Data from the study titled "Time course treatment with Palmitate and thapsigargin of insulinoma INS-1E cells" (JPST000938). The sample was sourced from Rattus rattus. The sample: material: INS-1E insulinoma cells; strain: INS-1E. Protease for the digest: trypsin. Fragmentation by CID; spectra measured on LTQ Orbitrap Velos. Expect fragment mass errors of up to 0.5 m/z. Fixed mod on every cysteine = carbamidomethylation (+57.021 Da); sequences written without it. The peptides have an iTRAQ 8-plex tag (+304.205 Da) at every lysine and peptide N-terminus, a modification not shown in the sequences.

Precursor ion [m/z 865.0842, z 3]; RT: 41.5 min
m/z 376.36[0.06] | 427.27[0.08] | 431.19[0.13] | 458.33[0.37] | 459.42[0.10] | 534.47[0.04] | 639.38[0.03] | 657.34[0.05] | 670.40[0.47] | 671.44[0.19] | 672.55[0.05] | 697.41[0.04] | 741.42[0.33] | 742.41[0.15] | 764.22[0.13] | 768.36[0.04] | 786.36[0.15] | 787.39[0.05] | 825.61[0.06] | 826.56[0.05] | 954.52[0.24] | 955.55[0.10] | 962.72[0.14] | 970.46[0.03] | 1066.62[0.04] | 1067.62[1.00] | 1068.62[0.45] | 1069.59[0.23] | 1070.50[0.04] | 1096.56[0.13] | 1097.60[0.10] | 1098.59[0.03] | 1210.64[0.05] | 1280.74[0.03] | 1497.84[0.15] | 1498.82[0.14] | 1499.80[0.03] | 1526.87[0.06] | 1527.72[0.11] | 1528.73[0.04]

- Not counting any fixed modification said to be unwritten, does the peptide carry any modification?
  Yes - dioxidation on W10.

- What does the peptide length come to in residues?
  20 amino acid residues.

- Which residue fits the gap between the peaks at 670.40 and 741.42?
  A gap of 71.02 fits alanine (A), residue mass 71.04.

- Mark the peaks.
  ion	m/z
b_7+	1067.62
y_6+	670.40
y_4+	458.33
y_7+	741.42
b_6+	954.52
y_6+ M+1	671.44
b_10+	1497.84
y_7+ M+1	742.41
b_10+ M+1	1498.82
b_14++	962.72
y_10+	1096.56
y_13++	764.22
b_6+ M+1	955.55
y_10+ M+1	1097.60
y_4+ M+1	459.42
y_13+	1526.87
b_1+	376.36
b_5+	825.61
b_4+	697.41

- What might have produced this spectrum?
  ATGYQELPDW(+31.99)PEEAPDPSVR
Confidence: 0.90